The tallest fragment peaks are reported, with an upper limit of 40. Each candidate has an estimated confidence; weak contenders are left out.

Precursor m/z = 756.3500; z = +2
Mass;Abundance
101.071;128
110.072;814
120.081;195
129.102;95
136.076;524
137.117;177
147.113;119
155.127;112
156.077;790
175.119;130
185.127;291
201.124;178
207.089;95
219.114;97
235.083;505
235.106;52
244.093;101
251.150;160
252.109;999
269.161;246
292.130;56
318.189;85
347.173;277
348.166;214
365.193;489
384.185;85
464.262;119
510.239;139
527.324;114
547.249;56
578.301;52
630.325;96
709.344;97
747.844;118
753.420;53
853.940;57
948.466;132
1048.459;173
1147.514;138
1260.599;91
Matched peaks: imm. Q = 101.071, imm. H = 110.072, imm. Y = 136.076, y1 = 156.077, b2-NH3 = 235.083, y2-H2O = 251.150, b2 = 252.109, y2 = 269.161, internal-QY = 292.130, b3-NH3 = 348.166, b3 = 365.193, y3 = 384.185, b4 = 464.262, y4 = 547.249, b5 = 578.301, b6 = 709.344, parent-NH3++ = 747.844, y8 = 1048.459, y9 = 1147.514, y10 = 1260.599
Putative peptide: NHLVNMQQYDLH - 90%
Mods: none
Formula: C65H98N20O20S
Calculated mass: 1510.6987 Da
Explained intensity: 69%
From protein: CCR4-NOT transcription complex subunit 1 (CNOT1, A5YKK6)
Position in protein: 1734-1745
Observed mass: 1510.685 Da

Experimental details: The analysed material came from Homo sapiens. Sample details: material: formalin-fixed paraffin-embedded tumor tissue; clinical group: diffuse large B-cell lymphoma; mixed: patient tumor and super-SILAC cell line standard; extract: tryptic peptides, strong anion exchange fractionation. Fragmented using HCD.